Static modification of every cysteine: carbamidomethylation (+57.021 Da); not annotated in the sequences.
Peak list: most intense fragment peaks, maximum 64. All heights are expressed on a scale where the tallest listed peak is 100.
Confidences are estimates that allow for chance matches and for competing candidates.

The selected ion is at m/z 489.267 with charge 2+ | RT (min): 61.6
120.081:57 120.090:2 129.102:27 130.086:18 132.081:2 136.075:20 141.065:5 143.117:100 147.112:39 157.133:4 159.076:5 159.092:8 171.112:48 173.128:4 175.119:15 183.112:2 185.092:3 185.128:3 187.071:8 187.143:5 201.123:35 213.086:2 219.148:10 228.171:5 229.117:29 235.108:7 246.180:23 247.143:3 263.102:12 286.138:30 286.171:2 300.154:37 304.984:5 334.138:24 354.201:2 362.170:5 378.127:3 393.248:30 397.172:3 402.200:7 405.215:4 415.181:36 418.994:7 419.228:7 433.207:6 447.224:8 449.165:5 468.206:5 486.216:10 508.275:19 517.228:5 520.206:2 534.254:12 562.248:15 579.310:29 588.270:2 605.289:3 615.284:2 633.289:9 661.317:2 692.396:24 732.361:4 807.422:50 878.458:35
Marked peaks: {"y1": 147.11, "y2": 246.18, "y3": 393.25, "y4": 508.28, "y5": 579.31, "y6": 692.40, "y7": 807.42, "y8": 878.46, "b2": 171.11, "b3": 286.14, "y1-18": 129.10, "y1-17": 130.09, "y2-18": 228.17, "a2": 143.12, "internal LA-28": 157.13, "internal AD-28": 159.08, "internal LA": 185.13, "internal AD": 187.07, "internal DL-28": 201.12, "internal FV-28": 219.15, "internal DL": 229.12, "internal DF-28": 235.11, "internal FV": 247.14, "internal DF": 263.10, "internal ADL": 300.15, "internal ADF": 334.14, "internal DFV": 362.17, "internal DLAD": 415.18, "internal ADFV": 433.21, "internal LADF": 447.22, "immonium F": 120.08}
Peptide: VADLADFVK
Confidence: 0.99
PTMs: none
Formula: C45H72N10O14
Backbone bonds with an ion: 8 of 8
Source protein: Mitochondrial intermediate peptidase (Mipep, A6H611)
Protein positions: 116-124
Observed mass: 976.519 Da
Residues the ladder does not order: none

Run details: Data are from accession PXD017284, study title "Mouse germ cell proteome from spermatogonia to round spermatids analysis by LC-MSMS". The biological material was derived from Mus musculus. Sample conditions: material: male germ cells; fraction: fraction 2. Proteolysis: trypsin. Fragmentation by HCD; spectra measured on Q Exactive HF.